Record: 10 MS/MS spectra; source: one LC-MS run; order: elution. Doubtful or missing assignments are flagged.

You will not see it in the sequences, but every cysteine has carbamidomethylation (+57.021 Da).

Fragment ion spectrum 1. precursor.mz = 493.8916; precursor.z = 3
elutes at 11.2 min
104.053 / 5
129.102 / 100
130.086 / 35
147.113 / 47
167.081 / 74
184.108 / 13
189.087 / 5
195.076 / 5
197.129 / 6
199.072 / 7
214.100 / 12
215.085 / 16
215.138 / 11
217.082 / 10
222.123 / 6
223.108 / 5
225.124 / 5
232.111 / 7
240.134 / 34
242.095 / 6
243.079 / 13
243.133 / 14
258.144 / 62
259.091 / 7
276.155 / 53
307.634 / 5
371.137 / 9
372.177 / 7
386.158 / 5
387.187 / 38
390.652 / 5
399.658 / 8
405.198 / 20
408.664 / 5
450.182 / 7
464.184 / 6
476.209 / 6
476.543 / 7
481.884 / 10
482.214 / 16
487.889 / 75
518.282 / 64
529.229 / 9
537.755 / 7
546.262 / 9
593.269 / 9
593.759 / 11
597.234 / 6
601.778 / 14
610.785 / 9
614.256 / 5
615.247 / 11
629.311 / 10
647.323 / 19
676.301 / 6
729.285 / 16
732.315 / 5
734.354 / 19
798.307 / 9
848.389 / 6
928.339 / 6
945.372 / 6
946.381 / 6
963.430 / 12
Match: QMEKDNSELEEK
Confidence in the match: secure
Next best: none in contention
Protein match: DNA repair protein RAD50 (RAD50, Q92878); Precursor neutral mass: 1478.653 Da; Stretches of unproven order: none
Fragment ions: {"104.053": "imm. M", "129.102": "y_1-H2O", "130.086": "y_1-NH3", "147.113": "y_1", "189.087": "int SE-CO", "199.072": "int SE-H2O", "215.138": "int EL-CO", "217.082": "int SE", "225.124": "int EL-H2O", "232.111": "a_2", "242.095": "b_2-H2O", "243.079": "b_2-NH3", "243.133": "int EL", "258.144": "y_2-H2O", "259.091": "int EE", "276.155": "y_2", "307.634": "b_5-H2O++", "371.137": "b_3-H2O", "372.177": "int ELE", "387.187": "y_3-H2O", "405.198": "y_3", "408.664": "b_7-NH3++", "482.214": "y_8++", "487.889": "precursor-H2O+++", "518.282": "y_4", "529.229": "b_9-H2O++", "537.755": "y_9-NH3++", "546.262": "y_9++", "593.759": "b_10-H2O++", "601.778": "y_10-H2O++", "610.785": "y_10++", "614.256": "b_5-H2O", "615.247": "b_5-NH3", "629.311": "y_5-H2O", "647.323": "y_5", "676.301": "y_11++", "729.285": "b_6-NH3", "734.354": "y_6", "848.389": "y_7", "945.372": "b_8-NH3", "946.381": "b_8-NH3 13C", "963.430": "y_8"}

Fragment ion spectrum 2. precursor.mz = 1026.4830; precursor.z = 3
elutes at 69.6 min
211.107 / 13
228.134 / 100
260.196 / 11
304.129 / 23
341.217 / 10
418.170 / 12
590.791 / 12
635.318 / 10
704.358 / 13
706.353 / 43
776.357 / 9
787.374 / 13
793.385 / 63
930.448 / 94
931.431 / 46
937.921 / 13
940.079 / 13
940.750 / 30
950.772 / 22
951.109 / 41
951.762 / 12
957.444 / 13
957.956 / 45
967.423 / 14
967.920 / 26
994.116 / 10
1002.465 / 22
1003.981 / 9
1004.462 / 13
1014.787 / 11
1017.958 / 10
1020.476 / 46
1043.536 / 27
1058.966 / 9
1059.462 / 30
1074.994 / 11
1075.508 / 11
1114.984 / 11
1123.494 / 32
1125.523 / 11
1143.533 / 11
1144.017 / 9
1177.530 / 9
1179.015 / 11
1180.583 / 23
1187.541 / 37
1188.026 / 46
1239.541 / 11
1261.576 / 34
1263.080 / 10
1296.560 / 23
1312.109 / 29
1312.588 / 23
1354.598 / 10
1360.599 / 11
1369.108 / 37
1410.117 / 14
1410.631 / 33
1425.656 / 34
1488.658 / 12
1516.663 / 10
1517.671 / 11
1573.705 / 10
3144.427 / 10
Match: VQIDTFKQNEN(deam)GEYTEHLHSASCQIK
Confidence in the match: favoured
Next best: VQIDTFKENENGEYTEHLHSASCQIK - outside chance
Precursor neutral mass: 3076.427 Da
Fragment ions, taking the likeliest candidate: {"211.107": "b_2-NH3", "228.134": "b_2", "260.196": "y_2", "341.217": "b_3", "590.791": "y_10++", "635.318": "y_5", "704.358": "b_6", "706.353": "y_6", "776.357": "y_7-NH3", "787.374": "y_13++", "793.385": "y_7", "930.448": "y_8", "937.921": "y_16++", "950.772": "y_24+++", "951.109": "y_24+++ 13C", "1017.958": "b_17++", "1020.476": "precursor-H2O+++", "1043.536": "y_9", "1059.462": "y_18++", "1114.984": "y_19-NH3++", "1123.494": "y_19++", "1177.530": "b_20-H2O++", "1179.015": "y_20-NH3++", "1180.583": "y_10", "1187.541": "y_20++", "1360.599": "y_23-NH3++", "1369.108": "y_23++", "1425.656": "y_24++"}

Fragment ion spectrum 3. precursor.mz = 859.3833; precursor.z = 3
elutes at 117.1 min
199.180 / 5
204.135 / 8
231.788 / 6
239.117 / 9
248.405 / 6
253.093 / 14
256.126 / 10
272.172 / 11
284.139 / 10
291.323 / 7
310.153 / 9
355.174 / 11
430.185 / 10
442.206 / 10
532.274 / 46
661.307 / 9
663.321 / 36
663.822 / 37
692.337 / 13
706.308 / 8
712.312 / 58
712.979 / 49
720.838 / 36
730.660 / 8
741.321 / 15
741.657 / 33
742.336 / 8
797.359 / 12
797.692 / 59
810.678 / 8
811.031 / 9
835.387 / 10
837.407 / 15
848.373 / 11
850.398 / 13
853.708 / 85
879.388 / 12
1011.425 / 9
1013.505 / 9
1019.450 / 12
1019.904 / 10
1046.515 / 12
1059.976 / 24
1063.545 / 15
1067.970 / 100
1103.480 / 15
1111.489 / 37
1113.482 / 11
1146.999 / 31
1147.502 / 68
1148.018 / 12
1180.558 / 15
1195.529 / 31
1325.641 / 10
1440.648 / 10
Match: WPASPGSHSNDDFDNWSTFRPR
Confidence in the match: probable
Next best: none in contention
Protein match: Forkhead box protein O1 (FOXO1, Q12778); Precursor neutral mass: 2575.128 Da; Stretches of unproven order: G6-D11, F13-D14, N15-R20, P21-R22
Fragment ions: {"272.172": "y_2", "284.139": "b_2", "355.174": "b_3", "442.206": "b_4", "532.274": "y_8++", "663.321": "y_10++", "663.822": "y_10++ 13C", "712.312": "y_11-NH3++", "720.838": "y_11++", "741.321": "y_19+++", "741.657": "y_19+++ 13C", "797.359": "y_21+++", "853.708": "precursor-NH3+++", "1019.450": "y_17++", "1046.515": "y_8-NH3", "1063.545": "y_8", "1067.970": "y_18++", "1111.489": "y_19++", "1146.999": "y_20++", "1147.502": "y_20++ 13C", "1195.529": "y_21++", "1325.641": "y_10", "1440.648": "y_11"}

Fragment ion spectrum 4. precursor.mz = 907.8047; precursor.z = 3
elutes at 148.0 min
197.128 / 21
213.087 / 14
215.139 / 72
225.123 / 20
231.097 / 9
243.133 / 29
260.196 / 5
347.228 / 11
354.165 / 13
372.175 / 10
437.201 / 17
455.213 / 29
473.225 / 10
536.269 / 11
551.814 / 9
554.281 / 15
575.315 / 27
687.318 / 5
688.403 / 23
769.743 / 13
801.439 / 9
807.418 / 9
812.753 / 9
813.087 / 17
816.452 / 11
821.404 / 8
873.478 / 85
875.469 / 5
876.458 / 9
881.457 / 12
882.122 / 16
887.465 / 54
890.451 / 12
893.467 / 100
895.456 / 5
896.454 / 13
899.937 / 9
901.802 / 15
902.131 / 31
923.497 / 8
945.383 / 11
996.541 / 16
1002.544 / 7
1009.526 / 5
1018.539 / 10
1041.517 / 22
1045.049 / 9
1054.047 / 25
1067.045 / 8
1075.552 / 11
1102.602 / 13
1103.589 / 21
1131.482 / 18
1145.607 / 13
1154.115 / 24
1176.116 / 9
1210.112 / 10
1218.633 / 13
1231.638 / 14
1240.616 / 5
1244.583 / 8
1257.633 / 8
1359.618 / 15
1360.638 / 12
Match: ELETVDFK(carb)DKLEETKGQINNSIK
Confidence in the match: favoured
Next best: ELETVDFKDK(carb)LEETKGQINNSIK - outside chance; ELETVDFKDKLEETK(carb)GQINNSIK - outside chance
Protein match: Serpin B5 (SERPINB5, P36952); Precursor neutral mass: 2720.392 Da
Fragment ions, taking the likeliest candidate: {"213.087": "int ET-H2O", "215.139": "a_2", "225.123": "b_2-H2O", "231.097": "int ET", "243.133": "b_2", "260.196": "y_2", "347.228": "y_3", "354.165": "b_3-H2O", "372.175": "b_3", "455.213": "b_4-H2O", "473.225": "b_4", "551.814": "y_10++", "554.281": "b_5-H2O", "575.315": "y_5", "687.318": "b_6", "688.403": "y_6", "801.439": "y_14++", "816.452": "y_7", "873.478": "y_8", "901.802": "precursor-H2O+++", "902.131": "precursor-NH3+++", "1009.526": "y_17-NH3++", "1067.045": "y_18-NH3++", "1075.552": "y_18++", "1231.638": "y_21-NH3++"}

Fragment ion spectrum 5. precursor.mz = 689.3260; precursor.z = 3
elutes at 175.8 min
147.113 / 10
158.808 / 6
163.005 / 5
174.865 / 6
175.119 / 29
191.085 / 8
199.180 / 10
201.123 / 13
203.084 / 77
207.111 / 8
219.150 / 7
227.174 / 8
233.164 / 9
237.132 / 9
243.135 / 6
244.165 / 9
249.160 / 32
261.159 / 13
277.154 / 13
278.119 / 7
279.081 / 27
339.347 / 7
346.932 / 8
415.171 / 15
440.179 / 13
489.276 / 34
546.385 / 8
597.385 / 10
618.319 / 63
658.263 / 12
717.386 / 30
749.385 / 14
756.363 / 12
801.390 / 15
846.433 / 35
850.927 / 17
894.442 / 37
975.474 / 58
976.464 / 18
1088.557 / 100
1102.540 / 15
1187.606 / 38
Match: M(ox)MSVYNHVLEEVESLNR
Confidence in the match: uncertain
Next best: MM(ox)SVYNHVLEEVESLNR - uncertain
Protein match: Integrator complex subunit 7 (INTS7, Q9NVH2); Precursor neutral mass: 2064.956 Da
Fragment ions, taking the likeliest candidate: {"175.119": "y_1", "201.123": "int SL", "237.132": "int HV", "243.135": "int LE", "279.081": "b_2", "415.171": "int YNH", "440.179": "b_7++", "489.276": "y_4", "618.319": "y_5", "717.386": "y_6", "801.390": "y_13++", "846.433": "y_7", "850.927": "y_14++", "894.442": "y_15++", "975.474": "y_8", "1088.557": "y_9", "1187.606": "y_10"}

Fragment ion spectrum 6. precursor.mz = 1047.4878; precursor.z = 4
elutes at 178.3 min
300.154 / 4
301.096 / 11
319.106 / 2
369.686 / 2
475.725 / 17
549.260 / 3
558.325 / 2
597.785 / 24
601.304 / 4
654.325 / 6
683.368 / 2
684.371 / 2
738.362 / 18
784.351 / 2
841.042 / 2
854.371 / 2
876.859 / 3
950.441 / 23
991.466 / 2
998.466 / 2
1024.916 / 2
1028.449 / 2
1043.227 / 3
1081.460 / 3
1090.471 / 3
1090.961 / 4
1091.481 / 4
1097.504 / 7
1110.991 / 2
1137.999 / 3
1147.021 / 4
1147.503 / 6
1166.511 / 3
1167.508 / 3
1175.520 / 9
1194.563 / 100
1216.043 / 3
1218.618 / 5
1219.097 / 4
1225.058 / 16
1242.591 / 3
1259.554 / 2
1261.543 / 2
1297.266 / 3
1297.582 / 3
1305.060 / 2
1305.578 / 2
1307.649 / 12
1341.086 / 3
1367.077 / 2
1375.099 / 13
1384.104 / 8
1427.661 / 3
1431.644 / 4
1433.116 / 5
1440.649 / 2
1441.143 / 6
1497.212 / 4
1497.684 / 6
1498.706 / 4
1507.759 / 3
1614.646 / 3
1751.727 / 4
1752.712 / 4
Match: EVAYCSTYTHCEIHPSMILGVCASIIPFPDHNQSPR
Confidence in the match: probable
Next best: none in contention
Protein match: DNA-directed RNA polymerase II subunit RPB2 (POLR2B, P30876); Precursor neutral mass: 4185.922 Da; Stretches of unproven order: E1-A3, Y4-I13, P15-I18, P29-D30, N32-R36
Fragment ions: {"300.154": "b_3", "301.096": "int CAS-H2O", "319.106": "int CAS", "369.686": "y_6++", "475.725": "y_8++", "549.260": "y_9++", "597.785": "y_10++", "601.304": "y_5", "654.325": "y_11++", "738.362": "y_6", "950.441": "y_8", "998.466": "b_26+++", "1024.916": "b_17-H2O++", "1043.227": "precursor-NH3++++", "1081.460": "b_18-H2O++", "1090.471": "b_18++", "1097.504": "y_9", "1137.999": "b_19-H2O++", "1147.021": "b_19++", "1166.511": "b_20-H2O++", "1175.520": "b_20++", "1194.563": "y_10", "1216.043": "b_21-H2O++", "1218.618": "y_22++", "1225.058": "b_21++", "1305.060": "b_22++", "1307.649": "y_11", "1375.099": "b_24-H2O++", "1384.104": "b_24++", "1431.644": "b_25-H2O++", "1440.649": "b_25++", "1441.143": "b_25++ 13C", "1497.212": "b_26++", "1507.759": "y_13", "1614.646": "b_13", "1751.727": "b_14"}

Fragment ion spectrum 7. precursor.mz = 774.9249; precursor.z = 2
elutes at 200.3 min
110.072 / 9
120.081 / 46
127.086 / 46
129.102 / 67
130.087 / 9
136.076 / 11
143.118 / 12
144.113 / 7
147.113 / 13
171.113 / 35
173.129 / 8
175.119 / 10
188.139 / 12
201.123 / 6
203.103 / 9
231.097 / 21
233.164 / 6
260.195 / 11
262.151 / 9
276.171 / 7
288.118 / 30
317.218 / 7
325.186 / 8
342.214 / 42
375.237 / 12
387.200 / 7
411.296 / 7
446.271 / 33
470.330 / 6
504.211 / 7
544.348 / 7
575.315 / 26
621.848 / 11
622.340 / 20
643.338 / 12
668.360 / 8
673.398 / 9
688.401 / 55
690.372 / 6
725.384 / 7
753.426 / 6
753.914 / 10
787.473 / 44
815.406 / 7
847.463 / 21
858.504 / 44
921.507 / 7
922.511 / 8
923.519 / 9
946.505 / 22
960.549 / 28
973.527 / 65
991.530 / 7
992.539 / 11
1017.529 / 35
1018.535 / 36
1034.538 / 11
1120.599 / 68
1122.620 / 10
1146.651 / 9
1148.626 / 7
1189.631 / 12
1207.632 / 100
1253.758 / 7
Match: (carb)-VAKSFDAVLEALSR
Confidence in the match: secure
Next best: none in contention
Protein match: Coiled-coil and C2 domain-containing protein 1A (CC2D1A, Q6P1N0); Precursor neutral mass: 1547.835 Da; Stretches of unproven order: V1-A2
Fragment ions: {"120.081": "imm. F", "143.118": "int AV-CO", "171.113": "int AV", "173.129": "int LS-CO", "175.119": "y_1", "201.123": "int LS", "262.151": "y_2", "325.186": "b_3-NH3", "342.214": "b_3", "375.237": "y_3", "446.271": "y_4", "575.315": "y_5", "668.360": "y_12++", "688.401": "y_6", "787.473": "y_7", "858.504": "y_8", "973.527": "y_9", "1120.599": "y_10", "1189.631": "y_11-H2O", "1207.632": "y_11"}

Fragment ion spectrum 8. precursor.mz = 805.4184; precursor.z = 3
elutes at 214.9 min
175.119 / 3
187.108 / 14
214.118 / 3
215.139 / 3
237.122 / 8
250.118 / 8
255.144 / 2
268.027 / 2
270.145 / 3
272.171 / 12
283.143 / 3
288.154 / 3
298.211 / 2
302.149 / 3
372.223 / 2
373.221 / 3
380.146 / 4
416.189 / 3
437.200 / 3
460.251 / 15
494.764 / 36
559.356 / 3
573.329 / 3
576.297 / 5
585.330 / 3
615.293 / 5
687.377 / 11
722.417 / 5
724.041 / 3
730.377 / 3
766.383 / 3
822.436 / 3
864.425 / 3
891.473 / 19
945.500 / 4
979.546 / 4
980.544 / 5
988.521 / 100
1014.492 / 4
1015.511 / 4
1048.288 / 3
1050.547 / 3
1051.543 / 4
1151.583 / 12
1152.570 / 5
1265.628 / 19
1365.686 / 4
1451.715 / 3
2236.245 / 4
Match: SVTYDLSK(carb)LVNYPGFNISTPR
Confidence in the match: probable
Next best: (carb)-SVTYDLSKLVNYPGFNISTPR - outside chance
Protein match: Zinc finger CCHC domain-containing protein 8 (ZCCHC8, Q6NZY4); Precursor neutral mass: 2413.233 Da; Stretches of unproven order: S1-V2, Y4-L9, G14-F15, N16-I17
Fragment ions, taking the likeliest candidate: {"175.119": "y_1", "187.108": "b_2", "214.118": "int VN", "255.144": "y_2-NH3", "270.145": "b_3-H2O", "272.171": "y_2", "288.154": "b_3", "302.149": "int PGF", "372.223": "int LSK(carb)", "373.221": "y_3", "380.146": "int TYD", "416.189": "int PGFN", "460.251": "y_4", "494.764": "y_9++", "576.297": "y_10++", "687.377": "y_6", "891.473": "y_8", "988.521": "y_9", "1050.547": "b_9", "1151.583": "y_10", "1265.628": "y_11"}

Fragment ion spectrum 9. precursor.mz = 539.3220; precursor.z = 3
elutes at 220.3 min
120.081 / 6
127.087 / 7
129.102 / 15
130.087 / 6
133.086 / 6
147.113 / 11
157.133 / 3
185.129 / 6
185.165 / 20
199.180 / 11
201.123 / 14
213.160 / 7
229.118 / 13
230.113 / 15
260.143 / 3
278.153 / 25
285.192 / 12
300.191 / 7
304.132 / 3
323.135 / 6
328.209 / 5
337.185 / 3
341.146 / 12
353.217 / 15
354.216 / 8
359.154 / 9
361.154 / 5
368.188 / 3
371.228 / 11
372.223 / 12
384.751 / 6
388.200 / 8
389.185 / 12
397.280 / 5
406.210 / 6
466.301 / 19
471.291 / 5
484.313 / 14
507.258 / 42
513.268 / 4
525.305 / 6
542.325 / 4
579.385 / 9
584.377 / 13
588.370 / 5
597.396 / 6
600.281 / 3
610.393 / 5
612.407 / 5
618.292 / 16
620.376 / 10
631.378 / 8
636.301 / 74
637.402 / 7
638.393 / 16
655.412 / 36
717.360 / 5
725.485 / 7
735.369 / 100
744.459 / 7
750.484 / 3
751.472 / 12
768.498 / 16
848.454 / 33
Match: (carb)-IKSLVALLVETQMK
Confidence in the match: secure
Next best: none in contention
Precursor neutral mass: 1614.944 Da; Stretches of unproven order: I1-K2, L4-V5
Fragment ions: {"129.102": "a_1", "130.087": "y_1-NH3", "147.113": "y_1", "157.133": "int AL-CO", "185.129": "int AL", "185.165": "int LV-CO", "201.123": "int SL", "213.160": "int LV", "229.118": "int VE", "230.113": "int TQ", "260.143": "y_2-H2O", "278.153": "y_2", "285.192": "b_2", "300.191": "int SLV", "328.209": "b_6++", "341.146": "int ETQ-H2O", "354.216": "b_3-H2O", "359.154": "int ETQ", "361.154": "int TQM", "368.188": "y_6++", "371.228": "int SLVA", "372.223": "b_3", "384.751": "b_7++", "388.200": "y_3-H2O", "389.185": "y_3-NH3", "397.280": "int LVAL", "406.210": "y_3", "507.258": "y_4", "584.377": "b_5", "618.292": "y_5-H2O", "636.301": "y_5", "637.402": "b_6-H2O", "655.412": "b_6", "717.360": "y_6-H2O", "735.369": "y_6", "750.484": "b_7-H2O", "751.472": "b_7-NH3", "768.498": "b_7", "848.454": "y_7"}

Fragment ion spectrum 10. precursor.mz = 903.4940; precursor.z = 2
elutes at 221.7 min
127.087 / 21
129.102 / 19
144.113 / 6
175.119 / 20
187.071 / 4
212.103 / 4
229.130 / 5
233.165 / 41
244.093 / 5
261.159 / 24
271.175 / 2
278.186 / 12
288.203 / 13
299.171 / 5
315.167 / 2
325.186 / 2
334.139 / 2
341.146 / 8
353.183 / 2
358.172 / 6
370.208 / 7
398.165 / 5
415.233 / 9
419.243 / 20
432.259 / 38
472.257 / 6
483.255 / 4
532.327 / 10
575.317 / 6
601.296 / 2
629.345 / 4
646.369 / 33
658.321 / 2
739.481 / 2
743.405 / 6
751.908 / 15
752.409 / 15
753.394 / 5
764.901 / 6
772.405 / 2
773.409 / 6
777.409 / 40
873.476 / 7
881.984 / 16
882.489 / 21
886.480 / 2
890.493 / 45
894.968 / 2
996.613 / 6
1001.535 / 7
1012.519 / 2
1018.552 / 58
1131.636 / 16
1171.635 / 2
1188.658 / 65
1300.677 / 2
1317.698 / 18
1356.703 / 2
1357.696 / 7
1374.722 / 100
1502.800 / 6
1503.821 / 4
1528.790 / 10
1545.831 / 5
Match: (carb)-FLKGEGLQLMNLMLR
Confidence in the match: probable
Next best: FLK(carb)GEGLQLMNLMLR - outside chance
Protein match: Beta-catenin-like protein 1 (CTNNBL1, Q8WYA6); Precursor neutral mass: 1804.973 Da; Stretches of unproven order: F1-L2
Fragment ions, taking the likeliest candidate: {"175.119": "y_1", "187.071": "int GE", "244.093": "int GEG", "271.175": "y_2-NH3", "288.203": "y_2", "299.171": "int GLQ", "315.167": "int KGE", "415.233": "b_3-NH3", "419.243": "y_3", "432.259": "b_3", "472.257": "b_4-NH3", "532.327": "y_4", "601.296": "b_5-NH3", "629.345": "y_5-NH3", "646.369": "y_5", "658.321": "b_6-NH3", "743.405": "y_13-NH3++", "751.908": "y_13++", "752.409": "y_13++ 13C", "777.409": "y_6", "890.493": "y_7", "1001.535": "y_8-NH3", "1018.552": "y_8", "1131.636": "y_9", "1171.635": "y_10-NH3", "1188.658": "y_10", "1300.677": "y_11-NH3", "1317.698": "y_11", "1356.703": "y_12-H2O", "1357.696": "y_12-NH3", "1374.722": "y_12"}

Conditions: The biological source of the sample is Homo sapiens. Experimental condition: strain: LoVo. The peptides result from digestion with trypsin. Ion dissociation was performed by HCD.